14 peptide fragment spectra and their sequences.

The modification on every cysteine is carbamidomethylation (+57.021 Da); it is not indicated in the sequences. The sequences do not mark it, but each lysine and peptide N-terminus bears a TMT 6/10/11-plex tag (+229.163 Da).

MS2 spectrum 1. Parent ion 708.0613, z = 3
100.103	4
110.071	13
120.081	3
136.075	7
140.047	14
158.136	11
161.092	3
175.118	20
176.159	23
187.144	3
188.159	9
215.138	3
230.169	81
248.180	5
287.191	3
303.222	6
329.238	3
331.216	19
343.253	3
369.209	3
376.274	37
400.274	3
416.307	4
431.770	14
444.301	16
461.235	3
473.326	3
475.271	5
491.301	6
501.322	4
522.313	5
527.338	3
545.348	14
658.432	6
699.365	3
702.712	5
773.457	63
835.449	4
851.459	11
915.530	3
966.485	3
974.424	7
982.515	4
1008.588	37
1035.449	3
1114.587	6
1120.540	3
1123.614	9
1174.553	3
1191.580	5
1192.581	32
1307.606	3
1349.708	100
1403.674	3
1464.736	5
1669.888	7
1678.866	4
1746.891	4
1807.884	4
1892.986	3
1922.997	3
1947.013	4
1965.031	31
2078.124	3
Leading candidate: TLTIDPEDCKDK [0.99]
Calculated monoisotopic mass: 2121.1596 Da | Precursor error: +1.2 ppm | Share of listed intensity explained: 58% | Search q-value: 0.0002 | Protein: Nematocyst expressed protein 8 (v1g219037, A7SXG9) | Position in protein: 57-68 | Neutral mass: 2121.162 Da | Order taken from the database: P6-E7, C9-K10
Peak identities: int LT-CO (187.144), int LT (215.138), cleaved tag (230.169), a1 (303.222), b1 (331.216), y1 (376.274), a2 (416.307), b2 (444.301), y2 (491.301), b3-H2O (527.338), b3 (545.348), b4 (658.432), b5 (773.457), y4 (1008.588), b8 (1114.587), y5 (1123.614), y7 (1349.708), y8 (1464.736), y10 (1678.866), b11 (1746.891)

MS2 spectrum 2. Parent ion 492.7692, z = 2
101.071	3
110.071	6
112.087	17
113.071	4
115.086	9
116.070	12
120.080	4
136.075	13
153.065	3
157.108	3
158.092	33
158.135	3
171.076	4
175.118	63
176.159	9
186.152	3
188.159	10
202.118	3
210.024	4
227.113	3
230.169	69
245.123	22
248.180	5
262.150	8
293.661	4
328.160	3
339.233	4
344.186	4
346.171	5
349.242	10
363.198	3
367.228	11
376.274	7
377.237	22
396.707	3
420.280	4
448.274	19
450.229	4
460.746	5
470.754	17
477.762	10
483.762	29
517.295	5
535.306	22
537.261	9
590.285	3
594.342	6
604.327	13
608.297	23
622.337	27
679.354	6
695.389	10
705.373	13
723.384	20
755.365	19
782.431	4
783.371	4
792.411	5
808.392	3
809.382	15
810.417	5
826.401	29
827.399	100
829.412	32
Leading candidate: FASSTSR [0.99]
Calculated monoisotopic mass: 983.5239 Da | Precursor error: -0.1 ppm | Share of listed intensity explained: 56% | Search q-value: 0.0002 | Protein: Matrin-type domain-containing protein (NEMVEDRAFT_v1g238693, A7RJ77) | Position in protein: 97-103 | Neutral mass: 983.524 Da | Order taken from the database: none
Peak identities: imm R-NH3 (112.087), imm F (120.080), y1-H2O (157.108), y1-NH3 (158.092), y1 (175.118), cleaved tag (230.169), y2-NH3 (245.123), y2 (262.150), y3-NH3 (346.171), a1 (349.242), y3 (363.198), b1 (377.237), a2 (420.280), b2 (448.274), y4 (450.229), prec-H2O²⁺ (483.762), b3-H2O (517.295), b3 (535.306), y5 (537.261), y6-H2O (590.285), a4 (594.342), b4-H2O (604.327), y6 (608.297), b4 (622.337), a5 (695.389), b5-H2O (705.373), b5 (723.384), b6-H2O (792.411), b6 (810.417)

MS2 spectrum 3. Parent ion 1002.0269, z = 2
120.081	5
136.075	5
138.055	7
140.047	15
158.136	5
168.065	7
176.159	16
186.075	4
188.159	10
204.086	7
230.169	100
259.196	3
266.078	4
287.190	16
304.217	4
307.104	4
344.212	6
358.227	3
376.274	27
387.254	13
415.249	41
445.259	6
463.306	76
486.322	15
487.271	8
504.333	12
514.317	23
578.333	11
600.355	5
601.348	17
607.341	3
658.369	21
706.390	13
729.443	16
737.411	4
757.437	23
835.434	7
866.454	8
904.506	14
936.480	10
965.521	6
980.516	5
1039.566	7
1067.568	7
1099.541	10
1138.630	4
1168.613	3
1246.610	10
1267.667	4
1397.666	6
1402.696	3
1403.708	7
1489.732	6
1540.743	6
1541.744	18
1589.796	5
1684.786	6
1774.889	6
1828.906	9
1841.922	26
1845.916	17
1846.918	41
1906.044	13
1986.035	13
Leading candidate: GQVSGVFYTEQDSK [0.99]
Calculated monoisotopic mass: 2002.0413 Da | Precursor error: -1.0 ppm | Share of listed intensity explained: 60% | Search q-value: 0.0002 | Protein: Uncharacterized protein (NEMVEDRAFT_v1g188797, A7SE80) | Position in protein: 116-129 | Neutral mass: 2002.039 Da | Order taken from the database: none
Peak identities: imm F (120.081), imm Y (136.075), cleaved tag (230.169), a1 (259.196), b1 (287.190), y1 (376.274), a2 (387.254), b2 (415.249), y2 (463.306), a3 (486.322), b3 (514.317), y3 (578.333), b4 (601.348), b5 (658.369), y4 (706.390), a6 (729.443), b6 (757.437), y5 (835.434), b7 (904.506), y6 (936.480), b8 (1067.568), y7 (1099.541), b9 (1168.613), y8 (1246.610), y10 (1402.696), y11 (1489.732), b12 (1540.743)

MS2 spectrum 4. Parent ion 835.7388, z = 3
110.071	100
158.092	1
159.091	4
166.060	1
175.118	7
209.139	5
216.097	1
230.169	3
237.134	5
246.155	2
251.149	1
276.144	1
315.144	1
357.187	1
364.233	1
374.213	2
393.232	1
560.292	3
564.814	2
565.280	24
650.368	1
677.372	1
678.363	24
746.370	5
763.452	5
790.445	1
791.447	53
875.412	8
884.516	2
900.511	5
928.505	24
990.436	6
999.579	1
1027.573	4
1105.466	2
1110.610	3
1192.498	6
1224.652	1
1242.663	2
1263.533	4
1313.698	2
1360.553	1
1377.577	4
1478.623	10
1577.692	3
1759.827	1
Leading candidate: YGDILHVTNASDDEWWQAR [0.99]
Calculated monoisotopic mass: 2504.1923 Da | Precursor error: +0.9 ppm | Share of listed intensity explained: 98% | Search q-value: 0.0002 | Protein: Uncharacterized protein (NEMVEDRAFT_v1g161775, A7RR66) | Position in protein: 42-60 | Neutral mass: 2504.195 Da | Order taken from the database: G2-D3
Peak identities: imm H (110.071), y1-NH3 (158.092), imm W (159.091), y1 (175.118), int HV-CO (209.139), int TN (216.097), cleaved tag (230.169), int HV (237.134), y2 (246.155), int LH (251.149), int WQ (315.144), y3-NH3 (357.187), int ILH (364.233), y3 (374.213), b1 (393.232), y4 (560.292), b8²⁺ (564.814), b3 (565.280), a4 (650.368), b4 (678.363), y5 (746.370), a5 (763.452), b5 (791.447), y6 (875.412), a6 (900.511), b6 (928.505), y7 (990.436), a7 (999.579), b7 (1027.573), y8 (1105.466), b8-H2O (1110.610), y9 (1192.498), b9-H2O (1224.652), b9 (1242.663), y10 (1263.533), b10 (1313.698), y11-NH3 (1360.553), y11 (1377.577), y12 (1478.623), y13 (1577.692), b14 (1759.827)

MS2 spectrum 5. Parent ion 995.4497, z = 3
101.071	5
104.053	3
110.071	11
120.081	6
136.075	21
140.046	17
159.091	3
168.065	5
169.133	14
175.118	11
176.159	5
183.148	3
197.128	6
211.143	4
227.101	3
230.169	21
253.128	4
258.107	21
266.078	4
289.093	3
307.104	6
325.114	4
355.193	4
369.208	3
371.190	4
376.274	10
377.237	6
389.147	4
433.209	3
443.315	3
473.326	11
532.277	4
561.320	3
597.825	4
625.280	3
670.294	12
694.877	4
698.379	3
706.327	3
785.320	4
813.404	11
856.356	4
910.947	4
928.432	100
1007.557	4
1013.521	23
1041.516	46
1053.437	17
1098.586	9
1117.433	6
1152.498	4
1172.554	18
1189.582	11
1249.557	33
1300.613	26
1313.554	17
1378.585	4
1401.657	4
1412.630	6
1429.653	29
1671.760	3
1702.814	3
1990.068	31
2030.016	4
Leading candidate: FPSHDDIMQELEPVGGM(+15.99)ADCTSFR [0.99]
Calculated monoisotopic mass: 2983.3353 Da | Precursor error: -2.7 ppm | Share of listed intensity explained: 70% | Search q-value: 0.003 | Protein: Mitochondrial-processing peptidase subunit alpha (NEMVEDRAFT_v1g11103, A7SBN5) | Position in protein: 95-118 | Neutral mass: 2983.327 Da | Order taken from the database: P2-S3, L11-E12, P13-V14, G15-M17, C20-F23
Peak identities: imm Q (101.071), imm M (104.053), imm H (110.071), imm F (120.081), int PV-CO (169.133), y1 (175.118), int PV (197.128), int EP (227.101), cleaved tag (230.169), int QE (258.107), int QEL (371.190), b1 (377.237), int MQE (389.147), b3 (561.320), y5 (670.294), b4 (698.379), b10-H2O²⁺ (706.327), y6 (785.320), b5 (813.404), y7 (856.356), b6 (928.432), a7 (1013.521), b7 (1041.516), y10-CH4SO (1053.437), y10 (1117.433), y11-CH4SO (1152.498), b8 (1172.554), y12-CH4SO (1249.557), b9 (1300.613), y12 (1313.554), a10 (1401.657), b10-NH3 (1412.630), b10 (1429.653)

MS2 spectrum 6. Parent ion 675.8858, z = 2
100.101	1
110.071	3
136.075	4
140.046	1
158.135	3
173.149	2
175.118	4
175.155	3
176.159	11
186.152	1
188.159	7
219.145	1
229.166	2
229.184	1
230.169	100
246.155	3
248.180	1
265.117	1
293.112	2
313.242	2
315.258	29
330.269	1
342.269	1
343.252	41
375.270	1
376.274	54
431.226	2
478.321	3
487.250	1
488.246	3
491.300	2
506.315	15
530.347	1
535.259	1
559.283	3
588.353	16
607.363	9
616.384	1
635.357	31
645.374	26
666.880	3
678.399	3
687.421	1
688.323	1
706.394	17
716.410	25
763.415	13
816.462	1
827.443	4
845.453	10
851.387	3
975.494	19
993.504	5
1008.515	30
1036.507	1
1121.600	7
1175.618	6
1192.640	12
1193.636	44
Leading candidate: IYEAGPDK [0.99]
Calculated monoisotopic mass: 1349.7597 Da | Precursor error: -1.9 ppm | Share of listed intensity explained: 76% | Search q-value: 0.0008 | Protein: 5'-nucleotidase (NEMVEDRAFT_v1g116849, A7SFU1) | Position in protein: 31-38 | Neutral mass: 1349.757 Da | Order taken from the database: none
Peak identities: imm Y (136.075), cleaved tag (230.169), int YE-CO (265.117), int YE (293.112), a1 (315.258), b1 (343.252), y1 (376.274), a2 (478.321), y2 (491.300), b2 (506.315), y3 (588.353), a3 (607.363), b3 (635.357), y4 (645.374), prec-H2O²⁺ (666.880), a4 (678.399), b4 (706.394), y5 (716.410), b5 (763.415), y6-H2O (827.443), y6 (845.453), b7 (975.494), y7 (1008.515)

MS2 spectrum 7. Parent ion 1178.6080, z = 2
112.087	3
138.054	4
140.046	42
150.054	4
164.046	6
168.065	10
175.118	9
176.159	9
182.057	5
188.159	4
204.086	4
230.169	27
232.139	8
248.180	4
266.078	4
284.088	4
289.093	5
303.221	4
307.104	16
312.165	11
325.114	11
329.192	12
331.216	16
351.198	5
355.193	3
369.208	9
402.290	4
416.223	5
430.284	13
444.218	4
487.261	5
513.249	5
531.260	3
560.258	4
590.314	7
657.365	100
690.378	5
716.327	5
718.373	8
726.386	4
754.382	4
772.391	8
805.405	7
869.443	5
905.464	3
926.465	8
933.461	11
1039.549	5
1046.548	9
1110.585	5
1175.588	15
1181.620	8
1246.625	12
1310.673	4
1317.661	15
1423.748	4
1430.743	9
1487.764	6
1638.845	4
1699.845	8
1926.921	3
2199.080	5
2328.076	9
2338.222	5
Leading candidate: TVCQSQLEAALGPDGIASPGR [0.99]
Calculated monoisotopic mass: 2355.2055 Da | Precursor error: -1.7 ppm | Share of listed intensity explained: 68% | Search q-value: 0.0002 | Protein: Thyroglobulin type-1 domain-containing protein (NEMVEDRAFT_v1g113598, A7SCV6) | Position in protein: 55-75 | Neutral mass: 2355.201 Da | Order taken from the database: G15-I16
Peak identities: imm R-NH3 (112.087), y1 (175.118), cleaved tag (230.169), y2 (232.139), int CQ (289.093), a1 (303.221), y3-NH3 (312.165), y3 (329.192), b1 (331.216), a2 (402.290), y4 (416.223), b2 (430.284), y5 (487.261), b3 (590.314), y7 (657.365), a4 (690.378), b4 (718.373), y8-H2O (754.382), y8 (772.391), b5 (805.405), y9 (869.443), a6 (905.464), y10 (926.465), b6 (933.461), y11 (1039.549), b7 (1046.548), y12 (1110.585), b8 (1175.588), y13 (1181.620), b9 (1246.625), y14 (1310.673), b10 (1317.661), y15 (1423.748), b11 (1430.743), b12 (1487.764), y17 (1638.845), b14 (1699.845), y19 (1926.921)

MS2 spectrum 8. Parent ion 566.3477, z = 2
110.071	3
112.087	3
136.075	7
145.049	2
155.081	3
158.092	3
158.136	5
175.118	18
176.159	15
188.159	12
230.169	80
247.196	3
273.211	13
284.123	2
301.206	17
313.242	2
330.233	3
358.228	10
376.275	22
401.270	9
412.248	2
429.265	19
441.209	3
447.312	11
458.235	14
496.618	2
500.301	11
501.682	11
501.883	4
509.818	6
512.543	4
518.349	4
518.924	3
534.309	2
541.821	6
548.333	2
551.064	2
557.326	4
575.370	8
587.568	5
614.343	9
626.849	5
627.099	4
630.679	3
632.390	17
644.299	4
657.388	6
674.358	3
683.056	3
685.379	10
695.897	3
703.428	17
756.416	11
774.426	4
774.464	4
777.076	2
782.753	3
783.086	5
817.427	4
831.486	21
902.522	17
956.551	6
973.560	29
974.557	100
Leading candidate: AGAAGGAAK [0.99]
Calculated monoisotopic mass: 1130.6814 Da | Precursor error: -0.4 ppm | Share of listed intensity explained: 47% | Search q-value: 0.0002 | Protein: DNA helicase (NEMVEDRAFT_v1g238226, A7RH48) | Position in protein: 543-551 | Neutral mass: 1130.681 Da | Order taken from the database: none
Peak identities: cleaved tag (230.169), a1 (273.211), b1 (301.206), a2 (330.233), b2 (358.228), y1 (376.275), a3 (401.270), b3 (429.265), y2 (447.312), b4 (500.301), y3 (518.349), b5 (557.326), y4 (575.370), b6 (614.343), y5 (632.390), a7 (657.388), b7 (685.379), y6 (703.428), b8 (756.416), y7 (774.464), y8 (831.486)

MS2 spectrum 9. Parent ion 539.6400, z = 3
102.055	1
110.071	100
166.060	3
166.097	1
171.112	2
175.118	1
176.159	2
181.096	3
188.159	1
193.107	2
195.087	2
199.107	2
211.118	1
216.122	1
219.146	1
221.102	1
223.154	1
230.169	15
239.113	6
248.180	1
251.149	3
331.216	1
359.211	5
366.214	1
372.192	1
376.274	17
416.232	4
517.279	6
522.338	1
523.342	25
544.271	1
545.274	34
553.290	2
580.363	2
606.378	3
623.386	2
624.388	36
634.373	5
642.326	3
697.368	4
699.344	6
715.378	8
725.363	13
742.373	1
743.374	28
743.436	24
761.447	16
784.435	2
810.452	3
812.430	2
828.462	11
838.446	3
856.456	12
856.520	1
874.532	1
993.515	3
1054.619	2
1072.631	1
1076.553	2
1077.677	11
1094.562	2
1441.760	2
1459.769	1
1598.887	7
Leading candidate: EGEPTIHTFK [0.99]
Calculated monoisotopic mass: 1615.8976 Da | Precursor error: +0.4 ppm | Share of listed intensity explained: 86% | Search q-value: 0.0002 | Protein: Phosphatidylinositol 3,4,5-trisphosphate 3-phosphatase and dual-specificity protein phosphatase PTEN (NEMVEDRAFT_v1g131389, A7STQ6) | Position in protein: 290-299 | Neutral mass: 1615.898 Da | Order taken from the database: none
Peak identities: imm E (102.055), imm H (110.071), int PT-CO (171.112), int PT-H2O (181.096), int PT (199.107), int HT-CO (211.118), int HT-H2O (221.102), int IH-CO (223.154), cleaved tag (230.169), int HT (239.113), int IH (251.149), a1 (331.216), b1 (359.211), y1 (376.274), b2 (416.232), a3 (517.279), y2 (523.342), b3 (545.274), y3-H2O (606.378), y3 (624.388), b4 (642.326), int PTIHTF (697.368), a5 (715.378), b5-H2O (725.363), b5 (743.374), y4-H2O (743.436), y4 (761.447), a6 (828.462), b6-H2O (838.446), b6 (856.456), y5-H2O (856.520), y5 (874.532), b7 (993.515), y7-H2O (1054.619), y7 (1072.631), b8-H2O (1076.553), b8 (1094.562)

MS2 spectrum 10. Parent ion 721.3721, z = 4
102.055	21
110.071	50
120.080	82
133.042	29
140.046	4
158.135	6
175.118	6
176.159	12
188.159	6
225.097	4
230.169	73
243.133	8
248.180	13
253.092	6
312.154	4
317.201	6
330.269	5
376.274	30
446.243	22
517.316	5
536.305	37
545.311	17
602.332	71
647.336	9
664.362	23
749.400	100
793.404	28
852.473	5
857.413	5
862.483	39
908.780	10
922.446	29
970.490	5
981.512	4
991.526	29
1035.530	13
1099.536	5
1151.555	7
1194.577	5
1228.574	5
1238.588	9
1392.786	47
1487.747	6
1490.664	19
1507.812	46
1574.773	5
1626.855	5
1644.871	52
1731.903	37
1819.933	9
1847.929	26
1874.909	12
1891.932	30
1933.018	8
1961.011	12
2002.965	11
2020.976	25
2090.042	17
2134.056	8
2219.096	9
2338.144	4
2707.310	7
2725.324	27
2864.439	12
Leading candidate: SEVGFLECSHDKIEEQCK [0.99]
Calculated monoisotopic mass: 2881.4559 Da | Precursor error: +1.2 ppm | Share of listed intensity explained: 88% | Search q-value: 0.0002 | Protein: Uncharacterized protein (NEMVEDRAFT_v1g233380, A7SMG5) | Position in protein: 28-45 | Neutral mass: 2881.459 Da | Order taken from the database: none
Peak identities: imm E (102.055), imm H (110.071), imm F (120.080), imm C(cam) (133.042), int SH (225.097), cleaved tag (230.169), int LE (243.133), int HD (253.092), b1 (317.201), y1 (376.274), b2 (446.243), a3 (517.316), y2 (536.305), b3 (545.311), b4 (602.332), y3-NH3 (647.336), y3 (664.362), b5 (749.400), y4 (793.404), b6 (862.483), y5 (922.446), b7 (991.526), y6 (1035.530), b8 (1151.555), b9 (1238.588), y7 (1392.786), b11 (1490.664), y8 (1507.812), y9-H2O (1626.855), y9 (1644.871), y10 (1731.903), a12 (1819.933), b12 (1847.929), y11-NH3 (1874.909), y11 (1891.932), a13 (1933.018), b13 (1961.011), y12-H2O (2002.965), y12 (2020.976), b14 (2090.042), y13 (2134.056), b15 (2219.096), y15 (2338.144)

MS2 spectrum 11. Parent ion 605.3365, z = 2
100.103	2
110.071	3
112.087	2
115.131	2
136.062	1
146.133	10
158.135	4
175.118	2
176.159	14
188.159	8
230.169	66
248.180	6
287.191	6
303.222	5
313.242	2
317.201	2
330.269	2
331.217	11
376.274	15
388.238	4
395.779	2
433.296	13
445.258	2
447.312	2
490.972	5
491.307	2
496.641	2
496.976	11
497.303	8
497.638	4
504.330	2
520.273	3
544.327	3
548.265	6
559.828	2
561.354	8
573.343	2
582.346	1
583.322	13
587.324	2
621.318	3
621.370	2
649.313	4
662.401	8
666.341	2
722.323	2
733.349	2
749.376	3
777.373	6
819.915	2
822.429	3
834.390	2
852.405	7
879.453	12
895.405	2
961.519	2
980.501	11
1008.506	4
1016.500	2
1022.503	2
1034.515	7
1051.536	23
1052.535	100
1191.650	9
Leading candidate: TGCTQGK [0.99]
Calculated monoisotopic mass: 1208.6589 Da | Precursor error: -0.4 ppm | Share of listed intensity explained: 37% | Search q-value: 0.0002 | Protein: Pyruvate dehydrogenase E1 component subunit alpha (NEMVEDRAFT_v1g233533, A7SRY1) | Position in protein: 146-152 | Neutral mass: 1208.658 Da | Order taken from the database: none
Peak identities: cleaved tag (230.169), a1 (303.222), b1 (331.217), y1 (376.274), b2 (388.238), y2 (433.296), a3 (520.273), y3-NH3 (544.327), b3 (548.265), y3 (561.354), a4 (621.318), b4 (649.313), y4 (662.401), a5 (749.376), b5 (777.373), y5 (822.429), b6 (834.390), y6 (879.453)

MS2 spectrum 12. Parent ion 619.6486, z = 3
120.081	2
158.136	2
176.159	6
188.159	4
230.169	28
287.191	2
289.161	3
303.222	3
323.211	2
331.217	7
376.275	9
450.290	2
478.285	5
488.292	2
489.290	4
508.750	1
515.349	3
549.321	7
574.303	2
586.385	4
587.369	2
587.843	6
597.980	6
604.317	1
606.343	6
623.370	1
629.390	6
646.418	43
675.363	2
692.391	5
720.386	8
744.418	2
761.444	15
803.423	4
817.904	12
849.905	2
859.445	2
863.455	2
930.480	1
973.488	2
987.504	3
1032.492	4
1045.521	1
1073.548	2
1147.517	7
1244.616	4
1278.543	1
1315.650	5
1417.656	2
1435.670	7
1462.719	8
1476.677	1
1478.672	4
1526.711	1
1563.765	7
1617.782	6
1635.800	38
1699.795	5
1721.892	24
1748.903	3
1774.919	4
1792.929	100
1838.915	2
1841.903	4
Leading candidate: TFAGNM(+15.99)NDDNRK [0.99]
Calculated monoisotopic mass: 1855.9252 Da | Precursor error: -0.7 ppm | Share of listed intensity explained: 41% | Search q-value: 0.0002 | Protein: Talin (NEMVEDRAFT_v1g159935, A7RL15) | Position in protein: 1561-1572 | Neutral mass: 1855.924 Da | Order taken from the database: M6-D8, N10-R11
Peak identities: imm F (120.081), cleaved tag (230.169), a1 (303.222), b1 (331.217), y1 (376.275), a2 (450.290), b2 (478.285), y2-NH3 (515.349), b3 (549.321), b4 (606.343), y3-NH3 (629.390), y3 (646.418), a5 (692.391), b5 (720.386), y4-NH3 (744.418), y4 (761.444), b6-CH4SO (803.423), y5-NH3 (859.445), y6-NH3 (973.488), b8-CH4SO (1032.492), y7-CH4SO (1073.548), b9-CH4SO (1147.517), y9-CH4SO (1244.616), y10-CH4SO (1315.650), b11-CH4SO (1417.656), y11-CH4SO (1462.719), y11 (1526.711)

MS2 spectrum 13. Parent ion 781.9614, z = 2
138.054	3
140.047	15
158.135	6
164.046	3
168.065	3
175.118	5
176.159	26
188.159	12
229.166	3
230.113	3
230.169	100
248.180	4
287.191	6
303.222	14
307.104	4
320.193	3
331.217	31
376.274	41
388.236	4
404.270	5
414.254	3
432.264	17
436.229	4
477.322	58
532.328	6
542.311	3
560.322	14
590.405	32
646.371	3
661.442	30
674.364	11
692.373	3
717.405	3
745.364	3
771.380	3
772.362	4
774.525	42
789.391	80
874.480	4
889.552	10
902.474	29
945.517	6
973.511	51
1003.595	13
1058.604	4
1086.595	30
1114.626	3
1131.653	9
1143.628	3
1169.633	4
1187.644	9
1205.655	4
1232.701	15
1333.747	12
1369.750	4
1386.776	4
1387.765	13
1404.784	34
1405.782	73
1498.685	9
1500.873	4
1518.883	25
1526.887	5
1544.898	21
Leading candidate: TTQNDLAITK [0.99]
Calculated monoisotopic mass: 1561.9081 Da | Precursor error: +0.1 ppm | Share of listed intensity explained: 68% | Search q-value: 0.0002 | Protein: Uncharacterized protein (NEMVEDRAFT_v1g243181, A7S6D7) | Position in protein: 96-105 | Neutral mass: 1561.908 Da | Order taken from the database: none
Peak identities: int TQ (230.113), cleaved tag (230.169), a1 (303.222), b1 (331.217), y1 (376.274), a2 (404.270), b2-H2O (414.254), b2 (432.264), y2 (477.322), a3 (532.328), b3-H2O (542.311), b3 (560.322), y3 (590.405), a4 (646.371), y4 (661.442), b4 (674.364), b5-H2O (771.380), b5-NH3 (772.362), y5 (774.525), b5 (789.391), a6 (874.480), y6 (889.552), b6 (902.474), a7 (945.517), b7 (973.511), y7 (1003.595), a8 (1058.604), b8 (1086.595), y8-NH3 (1114.626), y8 (1131.653), b9-H2O (1169.633), b9 (1187.644), y9 (1232.701)

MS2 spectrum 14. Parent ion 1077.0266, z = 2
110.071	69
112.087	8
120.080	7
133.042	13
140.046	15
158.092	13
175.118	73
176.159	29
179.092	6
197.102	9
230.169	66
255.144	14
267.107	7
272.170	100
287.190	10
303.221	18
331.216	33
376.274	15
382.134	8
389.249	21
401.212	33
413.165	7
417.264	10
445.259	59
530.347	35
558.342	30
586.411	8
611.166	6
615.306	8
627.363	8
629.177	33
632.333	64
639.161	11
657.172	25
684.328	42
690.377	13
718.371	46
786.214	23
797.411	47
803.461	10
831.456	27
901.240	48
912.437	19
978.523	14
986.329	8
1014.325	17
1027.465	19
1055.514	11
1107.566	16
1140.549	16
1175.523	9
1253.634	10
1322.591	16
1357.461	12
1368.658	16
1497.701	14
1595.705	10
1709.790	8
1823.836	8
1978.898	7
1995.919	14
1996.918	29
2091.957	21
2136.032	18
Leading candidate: TNICIFEANNDNETLR [0.99]
Calculated monoisotopic mass: 2152.0422 Da | Precursor error: -1.6 ppm | Share of listed intensity explained: 43% | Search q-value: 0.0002 | Neutral mass: 2152.039 Da | Order taken from the database: A8-D11, N12-E13, T14-L15
Peak identities: imm R-NH3 (112.087), imm F (120.080), imm C(cam) (133.042), y1-NH3 (158.092), y1 (175.118), cleaved tag (230.169), a1 (303.221), b1 (331.216), y3 (389.249), a2 (417.264), b2 (445.259), a3 (530.347), b3 (558.342), y5-NH3 (615.306), y5 (632.333), a4 (690.377), b4 (718.371), a5 (803.461), b5 (831.456), b6 (978.523), b7 (1107.566), y10 (1175.523), y11 (1322.591), y13 (1595.705)

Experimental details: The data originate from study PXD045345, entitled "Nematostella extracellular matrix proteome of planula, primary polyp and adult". Origin (species): Nematostella vectensis. Digestion: trypsin. MS/MS acquired on Q Exactive.